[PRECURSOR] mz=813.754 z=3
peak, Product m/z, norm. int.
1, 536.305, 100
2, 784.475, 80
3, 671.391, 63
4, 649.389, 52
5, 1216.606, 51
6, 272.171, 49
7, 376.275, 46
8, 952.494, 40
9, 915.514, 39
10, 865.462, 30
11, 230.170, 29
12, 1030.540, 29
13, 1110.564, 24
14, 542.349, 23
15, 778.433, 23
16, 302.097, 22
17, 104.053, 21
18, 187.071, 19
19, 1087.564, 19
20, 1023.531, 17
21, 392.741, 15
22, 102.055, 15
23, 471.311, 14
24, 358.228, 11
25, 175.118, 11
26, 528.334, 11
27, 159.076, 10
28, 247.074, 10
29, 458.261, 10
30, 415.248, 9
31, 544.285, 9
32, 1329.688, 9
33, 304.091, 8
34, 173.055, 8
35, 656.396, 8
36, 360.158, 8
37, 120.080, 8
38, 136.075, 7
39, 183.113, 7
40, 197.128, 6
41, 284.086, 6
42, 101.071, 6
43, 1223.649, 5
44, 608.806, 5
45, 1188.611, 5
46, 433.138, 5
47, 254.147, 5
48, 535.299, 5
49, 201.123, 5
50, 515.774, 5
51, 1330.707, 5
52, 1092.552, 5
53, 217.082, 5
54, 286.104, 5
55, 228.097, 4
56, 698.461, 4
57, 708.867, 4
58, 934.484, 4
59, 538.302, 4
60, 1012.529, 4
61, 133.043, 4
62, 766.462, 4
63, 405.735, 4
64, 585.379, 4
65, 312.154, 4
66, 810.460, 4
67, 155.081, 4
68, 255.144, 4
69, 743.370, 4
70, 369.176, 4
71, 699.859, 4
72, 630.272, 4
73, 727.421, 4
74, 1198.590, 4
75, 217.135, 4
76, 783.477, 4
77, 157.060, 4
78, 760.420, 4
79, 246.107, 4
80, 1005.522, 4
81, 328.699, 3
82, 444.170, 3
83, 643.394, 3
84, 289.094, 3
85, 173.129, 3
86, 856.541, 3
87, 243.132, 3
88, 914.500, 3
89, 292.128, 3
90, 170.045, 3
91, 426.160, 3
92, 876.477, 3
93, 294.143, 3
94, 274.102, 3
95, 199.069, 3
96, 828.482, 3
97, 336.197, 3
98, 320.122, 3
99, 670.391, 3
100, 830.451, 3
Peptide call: [+229.1629]-QLAELMDGELSASSEIC[+57.0215]K[+229.1629] (99%)
PTMs: a TMT 6/10/11-plex tag on the N-terminus, carbamidomethylation on C17 and a TMT 6/10/11-plex tag on K18 | Chemical formula: C97[13C]8H177N23[15N]2O36S2 | Monoisotopic mass: 2438.2439 Da | Explained intensity: 75% | Backbone bonds with an ion: 17 of 17 | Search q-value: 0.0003 | From protein: Sensory/regulatory protein RpfC (D0Y83_14485, A0A5P6NE53) | Protein positions: 520-537 | Taxon: Qipengyuania flava | Neutral mass: 2438.240 Da
What each peak is:
536.305  y2
784.475  b5
671.391  b4
649.389  y3
1216.606  b9
376.275  y1
952.494  y6
915.514  b6
865.462  y5
230.170  intact tag
1030.540  b7
1110.564  y8
542.349  b3
778.433  y4
302.097  DGE internal
104.053  imm(M)
187.071  GE internal
1087.564  b8
1023.531  y7
102.055  imm(E)
471.311  b2
358.228  b1
159.076  SA internal
247.074  MD internal
1329.688  b10
173.055  DG internal
360.158  LMD internal
183.113  LS-H2O internal
284.086  DGE-H2O internal
101.071  imm(Q)
1223.649  y9
1188.611  a9
433.138  MDGE internal
201.123  LS internal
1092.552  y8-H2O
217.082  SE internal
228.097  SAS-H2O internal
934.484  y6-H2O
1012.529  b7-H2O
133.043  imm(C(cam))
766.462  b5-H2O
1198.590  b9-H2O
760.420  y4-H2O
246.107  SAS internal
1005.522  y7-H2O
643.394  a4
173.129  LS-CO internal
243.132  EL internal
199.069  SE-H2O internal

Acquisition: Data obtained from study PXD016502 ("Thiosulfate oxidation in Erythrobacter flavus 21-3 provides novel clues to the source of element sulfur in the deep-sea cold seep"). Organism(s): Qipengyuania flava. For digestion, trypsin was used. How were the spectra acquired? On Q Exactive Plus, using HCD.